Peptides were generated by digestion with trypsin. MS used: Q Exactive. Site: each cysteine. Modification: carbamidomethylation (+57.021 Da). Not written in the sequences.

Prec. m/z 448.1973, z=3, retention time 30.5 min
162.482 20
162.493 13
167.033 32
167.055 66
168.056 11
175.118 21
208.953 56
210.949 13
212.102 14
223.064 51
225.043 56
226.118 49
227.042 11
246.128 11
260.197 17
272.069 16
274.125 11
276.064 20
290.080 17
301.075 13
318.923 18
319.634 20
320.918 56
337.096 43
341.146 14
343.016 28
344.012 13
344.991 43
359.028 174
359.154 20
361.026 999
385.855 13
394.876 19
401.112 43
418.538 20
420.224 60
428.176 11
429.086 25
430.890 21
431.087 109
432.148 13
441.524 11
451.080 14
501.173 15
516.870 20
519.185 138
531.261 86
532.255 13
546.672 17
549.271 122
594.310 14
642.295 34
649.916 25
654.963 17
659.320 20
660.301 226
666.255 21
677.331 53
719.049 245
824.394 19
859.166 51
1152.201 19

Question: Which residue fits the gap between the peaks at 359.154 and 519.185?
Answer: With a residue mass of 160.031, cysteine (C) with carbamidomethylation matches the gap of 160.031.

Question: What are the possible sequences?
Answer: DKDCFQECLK (confidence 99%)

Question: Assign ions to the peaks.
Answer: 260.197 -> y2; 420.224 -> y3; 549.271 -> y4; 677.331 -> y5; 824.394 -> y6; 359.154 -> b3; 519.185 -> b4; 666.255 -> b5; 531.261 -> y4-H2O; 659.320 -> y5-H2O; 660.301 -> y5-NH3; 226.118 -> b2-H2O; 341.146 -> b3-H2O; 501.173 -> b4-H2O